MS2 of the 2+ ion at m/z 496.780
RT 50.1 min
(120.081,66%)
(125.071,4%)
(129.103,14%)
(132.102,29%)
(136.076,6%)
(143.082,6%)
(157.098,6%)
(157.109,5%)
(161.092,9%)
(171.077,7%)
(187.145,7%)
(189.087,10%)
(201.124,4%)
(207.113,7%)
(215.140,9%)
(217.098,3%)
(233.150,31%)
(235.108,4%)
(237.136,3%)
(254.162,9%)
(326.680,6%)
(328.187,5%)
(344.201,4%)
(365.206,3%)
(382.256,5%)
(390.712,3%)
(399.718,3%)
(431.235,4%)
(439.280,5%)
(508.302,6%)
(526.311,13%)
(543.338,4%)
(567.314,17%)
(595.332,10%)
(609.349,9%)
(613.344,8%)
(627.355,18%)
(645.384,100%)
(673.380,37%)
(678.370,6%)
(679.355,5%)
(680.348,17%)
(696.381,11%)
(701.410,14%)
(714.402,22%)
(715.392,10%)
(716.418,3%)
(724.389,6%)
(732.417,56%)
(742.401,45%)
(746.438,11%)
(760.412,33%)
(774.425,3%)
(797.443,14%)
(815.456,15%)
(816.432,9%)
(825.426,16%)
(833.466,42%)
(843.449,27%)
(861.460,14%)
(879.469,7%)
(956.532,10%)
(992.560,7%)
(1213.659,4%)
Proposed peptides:
#1 RPKGSFSTL (prob. 99%)
Modifications: none | Theoretical neutral mass: 991.5451 Da | Bond coverage: 7 of 8 | Protein's organism: Homo sapiens | Observed mass: 991.545 Da | Residues whose order the peaks leave open: R1-P2
Peak identities: 120.08: immonium F, 132.10: y1, 215.14: y2-H2O, 233.15: y2, 237.14: b2-NH3, 254.16: b2, 328.19: b6-H2O++, 382.26: b3, 431.24: b8++, 439.28: b4, 508.30: b5-H2O, 526.31: b5, 645.38: a6, 673.38: b6, 732.42: a7, 742.40: b7-H2O, 760.41: b7, 833.47: a8, 843.45: b8-H2O, 861.46: b8, 992.56: p

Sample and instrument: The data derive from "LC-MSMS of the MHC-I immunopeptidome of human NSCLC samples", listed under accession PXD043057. Material from Homo sapiens was analysed. The sample: material: lung tumor tissue; clinical group: non-small cell lung carcinoma; extract: MHC class I immunoprecipitation (W6/32), eluted peptides. Was there a digestion step? No, the peptides were measured without protease treatment. Spectra were acquired on orbitrap.